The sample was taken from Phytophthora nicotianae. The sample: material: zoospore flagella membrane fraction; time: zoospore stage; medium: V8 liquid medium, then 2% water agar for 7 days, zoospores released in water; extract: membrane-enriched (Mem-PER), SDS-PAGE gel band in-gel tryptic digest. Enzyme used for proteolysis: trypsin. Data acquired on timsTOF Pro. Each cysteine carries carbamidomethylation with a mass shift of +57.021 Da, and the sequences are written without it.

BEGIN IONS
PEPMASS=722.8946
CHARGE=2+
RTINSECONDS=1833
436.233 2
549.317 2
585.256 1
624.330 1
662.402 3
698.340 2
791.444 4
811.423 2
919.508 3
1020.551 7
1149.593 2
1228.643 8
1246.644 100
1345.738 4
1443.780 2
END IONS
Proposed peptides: {"VVPETQELIFGGR": 0.99}
Theoretical neutral mass: 1443.7722 Da; Explained intensity: 94%; Bonds covered: 8 of 12; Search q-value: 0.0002; Neutral mass: 1443.775 Da; Order not fixed by the main ion series: F10-R13
Ion assignments: y(4) = 436.233; y(5) = 549.317; y(6) = 662.402; y(7) = 791.444; y(8) = 919.508; y(9) = 1020.551; y(10) = 1149.593; y(11) = 1246.644; y(11)-H2O = 1228.643; int(PETQE) = 585.256; int(PETQEL) = 698.340